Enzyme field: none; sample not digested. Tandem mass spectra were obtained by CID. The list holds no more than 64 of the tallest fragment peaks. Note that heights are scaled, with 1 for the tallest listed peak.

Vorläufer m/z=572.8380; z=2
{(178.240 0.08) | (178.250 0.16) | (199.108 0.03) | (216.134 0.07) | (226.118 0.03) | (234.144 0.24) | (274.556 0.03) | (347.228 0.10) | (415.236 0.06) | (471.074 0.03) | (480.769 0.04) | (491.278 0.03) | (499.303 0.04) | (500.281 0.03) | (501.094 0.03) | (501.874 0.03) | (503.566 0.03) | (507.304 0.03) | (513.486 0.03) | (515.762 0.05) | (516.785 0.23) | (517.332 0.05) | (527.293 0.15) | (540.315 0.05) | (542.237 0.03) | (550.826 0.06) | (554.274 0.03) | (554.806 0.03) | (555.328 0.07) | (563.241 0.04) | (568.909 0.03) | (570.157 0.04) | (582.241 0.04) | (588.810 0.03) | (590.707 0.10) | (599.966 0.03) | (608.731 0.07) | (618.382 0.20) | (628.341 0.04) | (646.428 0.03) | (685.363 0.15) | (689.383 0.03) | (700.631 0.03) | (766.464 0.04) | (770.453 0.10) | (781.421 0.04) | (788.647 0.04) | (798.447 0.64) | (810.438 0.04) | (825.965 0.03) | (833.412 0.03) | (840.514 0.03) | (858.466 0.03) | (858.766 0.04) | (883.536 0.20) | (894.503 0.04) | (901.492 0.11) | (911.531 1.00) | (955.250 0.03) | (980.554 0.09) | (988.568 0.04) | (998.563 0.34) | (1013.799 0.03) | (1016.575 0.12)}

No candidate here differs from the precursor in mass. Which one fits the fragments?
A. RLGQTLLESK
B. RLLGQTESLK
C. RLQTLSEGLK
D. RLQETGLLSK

RLQETGLLSK, candidate D. Per candidate, the matched b and y ions number 4 for A, 4 for B, 3 for C and 11 for D.

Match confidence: 0.99
Assignments:
  216.134 y2-18
  234.144 y2
  347.228 y3
  499.303 a4
  517.332 y5
  527.293 b4
  618.382 y6
  628.341 b5
  685.363 b6
  770.453 a7
  781.421 b7-17
  798.447 b7
  883.536 a8
  894.503 b8-17
  911.531 b8
  980.554 b9-18
  988.568 y9
  998.563 b9